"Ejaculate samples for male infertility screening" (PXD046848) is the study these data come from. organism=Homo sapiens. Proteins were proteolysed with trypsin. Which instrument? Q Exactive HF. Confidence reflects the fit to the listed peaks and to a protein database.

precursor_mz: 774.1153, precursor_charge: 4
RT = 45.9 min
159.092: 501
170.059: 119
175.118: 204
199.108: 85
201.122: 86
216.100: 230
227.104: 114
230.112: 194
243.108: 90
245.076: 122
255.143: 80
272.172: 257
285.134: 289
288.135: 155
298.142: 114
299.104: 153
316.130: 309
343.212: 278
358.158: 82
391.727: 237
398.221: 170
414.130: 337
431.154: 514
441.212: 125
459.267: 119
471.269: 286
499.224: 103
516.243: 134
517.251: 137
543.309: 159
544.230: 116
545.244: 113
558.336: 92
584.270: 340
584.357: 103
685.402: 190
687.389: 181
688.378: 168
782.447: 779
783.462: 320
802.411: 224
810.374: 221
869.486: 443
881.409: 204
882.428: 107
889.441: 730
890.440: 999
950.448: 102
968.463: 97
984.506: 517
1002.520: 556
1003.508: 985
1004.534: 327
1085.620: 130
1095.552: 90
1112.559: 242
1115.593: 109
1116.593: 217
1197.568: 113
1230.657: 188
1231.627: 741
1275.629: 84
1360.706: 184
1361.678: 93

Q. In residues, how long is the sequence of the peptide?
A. A total of 27 residues.

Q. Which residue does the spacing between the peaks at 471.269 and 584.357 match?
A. The step is 113.088; leucine or isoleucine (L/I) has residue mass 113.084 and matches it.

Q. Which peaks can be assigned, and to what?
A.
175.118 y1
272.172 y2
343.212 y3
471.269 y4
584.357 y5
685.402 y6
782.447 y7
391.727 y7²⁺
869.486 y8
984.506 y9
1112.559 y10
1275.629 y11
285.134 b2
398.221 b3
810.374 b7
881.409 b8
441.212 b8²⁺
968.463 b9
1197.568 b11
255.143 y2-NH3
1095.552 y10-NH3
950.448 b9-H2O
298.142 internal PEA

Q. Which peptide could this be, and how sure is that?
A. FHLGEPEASTQFMTQNYQDSPTLQAPR, probability 0.99
Probably co-isolated: WEDILSDEVNVAR, charge 2, m/z 773.38; its peaks: b2 316.130, b3 431.154, y4 459.267, y5 558.336, y7 802.411, y8 889.441, y9 1002.520